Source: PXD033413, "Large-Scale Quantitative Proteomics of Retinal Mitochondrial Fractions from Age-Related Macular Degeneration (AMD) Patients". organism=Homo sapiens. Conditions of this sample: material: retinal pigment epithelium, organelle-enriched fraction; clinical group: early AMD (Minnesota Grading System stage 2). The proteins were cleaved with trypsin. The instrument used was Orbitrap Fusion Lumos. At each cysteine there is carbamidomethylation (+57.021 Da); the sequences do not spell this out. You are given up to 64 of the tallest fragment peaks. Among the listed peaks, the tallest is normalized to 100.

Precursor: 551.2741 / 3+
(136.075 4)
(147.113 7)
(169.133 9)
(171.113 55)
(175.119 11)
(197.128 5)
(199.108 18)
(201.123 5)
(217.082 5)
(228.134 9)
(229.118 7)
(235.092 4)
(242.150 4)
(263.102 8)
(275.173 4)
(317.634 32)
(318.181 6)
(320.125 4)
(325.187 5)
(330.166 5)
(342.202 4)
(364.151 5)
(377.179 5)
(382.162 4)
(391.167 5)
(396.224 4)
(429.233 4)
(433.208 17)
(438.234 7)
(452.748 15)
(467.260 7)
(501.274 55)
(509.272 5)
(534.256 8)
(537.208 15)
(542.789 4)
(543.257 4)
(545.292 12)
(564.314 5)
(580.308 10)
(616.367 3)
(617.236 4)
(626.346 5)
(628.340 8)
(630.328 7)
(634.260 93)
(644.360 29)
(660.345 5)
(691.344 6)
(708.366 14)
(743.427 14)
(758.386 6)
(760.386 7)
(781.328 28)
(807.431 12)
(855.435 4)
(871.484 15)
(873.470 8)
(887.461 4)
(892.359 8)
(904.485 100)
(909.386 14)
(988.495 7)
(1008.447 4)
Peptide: SKSEIVVQFPCSDR, almost certain
Calculated monoisotopic mass: 1650.8036 Da; Precursor mass error: -1.9 ppm; Precursor neutral mass: 1650.800 Da; Order not shown by the fragments: S1-I5, S12-D13
Marked peaks:
175.119,y1
199.108,b2-NH3
217.082,internal SE
228.134,internal VQ
275.173,a3
317.634,y5^2
330.166,internal SEI
342.202,internal EIV
377.179,y3
382.162,y6-H2O^2
391.167,y6^2
429.233,internal SEIV
537.208,y4
545.292,b5
616.367,a6
617.236,y5-NH3
626.346,b6-H2O
634.260,y5
644.360,b6
743.427,b7
781.328,y6
871.484,b8
892.359,y7-NH3
909.386,y7
1008.447,y8